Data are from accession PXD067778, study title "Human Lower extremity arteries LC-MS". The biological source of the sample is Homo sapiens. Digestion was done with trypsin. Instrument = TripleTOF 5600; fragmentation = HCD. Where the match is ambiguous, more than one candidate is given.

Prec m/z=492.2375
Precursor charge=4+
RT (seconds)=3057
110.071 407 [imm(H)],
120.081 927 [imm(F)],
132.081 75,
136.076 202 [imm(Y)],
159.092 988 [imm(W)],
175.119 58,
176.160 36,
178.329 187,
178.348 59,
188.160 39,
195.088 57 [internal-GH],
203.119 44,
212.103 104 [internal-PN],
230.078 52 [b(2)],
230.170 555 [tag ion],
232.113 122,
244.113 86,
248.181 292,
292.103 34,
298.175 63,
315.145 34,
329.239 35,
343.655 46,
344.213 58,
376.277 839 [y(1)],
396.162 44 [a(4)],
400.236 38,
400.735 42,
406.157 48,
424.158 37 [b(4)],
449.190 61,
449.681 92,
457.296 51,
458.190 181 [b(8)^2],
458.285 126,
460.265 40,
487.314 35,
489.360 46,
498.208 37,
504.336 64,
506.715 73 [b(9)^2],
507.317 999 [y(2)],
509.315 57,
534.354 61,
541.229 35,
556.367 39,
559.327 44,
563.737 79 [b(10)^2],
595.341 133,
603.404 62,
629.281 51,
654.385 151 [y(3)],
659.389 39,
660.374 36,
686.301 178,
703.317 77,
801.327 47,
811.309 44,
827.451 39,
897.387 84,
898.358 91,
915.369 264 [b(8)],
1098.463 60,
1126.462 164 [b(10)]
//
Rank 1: NDGHYRGDPNWFMK(+229.16) - 99%
Modifications: a TMT 6/10/11-plex tag on K14
Explained intensity: 66%
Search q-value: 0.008
Protein match: Transgelin (TAGLN, Q01995)
Location: 141-154
Taxon: Homo sapiens